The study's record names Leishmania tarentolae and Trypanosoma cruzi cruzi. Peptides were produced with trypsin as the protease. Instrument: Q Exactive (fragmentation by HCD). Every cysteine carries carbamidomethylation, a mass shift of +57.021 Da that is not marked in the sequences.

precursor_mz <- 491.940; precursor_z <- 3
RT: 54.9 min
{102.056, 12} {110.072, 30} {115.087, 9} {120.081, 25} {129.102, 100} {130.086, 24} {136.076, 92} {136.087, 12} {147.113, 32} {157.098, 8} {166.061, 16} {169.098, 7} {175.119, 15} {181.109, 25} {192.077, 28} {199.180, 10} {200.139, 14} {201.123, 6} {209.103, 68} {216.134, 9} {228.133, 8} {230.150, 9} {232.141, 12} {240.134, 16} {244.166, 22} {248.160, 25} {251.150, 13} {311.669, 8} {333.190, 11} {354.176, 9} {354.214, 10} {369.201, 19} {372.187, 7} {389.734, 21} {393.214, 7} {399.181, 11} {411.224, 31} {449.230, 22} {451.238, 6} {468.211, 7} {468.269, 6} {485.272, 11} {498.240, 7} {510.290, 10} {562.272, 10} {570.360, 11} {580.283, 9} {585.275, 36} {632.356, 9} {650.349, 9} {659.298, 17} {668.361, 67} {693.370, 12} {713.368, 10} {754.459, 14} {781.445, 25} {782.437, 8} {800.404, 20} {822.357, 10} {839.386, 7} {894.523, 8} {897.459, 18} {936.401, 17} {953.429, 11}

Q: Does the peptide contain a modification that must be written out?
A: No, nothing to report.

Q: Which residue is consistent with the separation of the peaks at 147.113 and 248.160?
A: Difference 101.047, in line with threonine (T) (residue mass 101.048).

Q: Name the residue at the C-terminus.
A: Lysine (K).

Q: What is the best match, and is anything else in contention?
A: {"AHGGKELIGTVYTK": "high"}

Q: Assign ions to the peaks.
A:
mz,ion
102.056,imm E
110.072,imm H
129.102,y1-H2O
130.086,y1-NH3
136.076,imm Y
147.113,y1
181.109,a2
201.123,internal TV
209.103,b2
230.150,y2-H2O
248.160,y2
372.187,internal GGKE
393.214,y3-H2O
411.224,y3
451.238,b5
510.290,y4
562.272,b6-H2O
580.283,b6
650.349,y6-H2O
668.361,y6
693.370,b7
781.445,y7
894.523,y8
Likely interfering peptide: QMRPYYNLPSKSEHGR [z=4] - y1 175.119, y2 232.141, y3 369.201, y4 498.240, y5 585.275, y6 713.368, y7 800.404, b6 839.386, y8 897.459, b7 953.429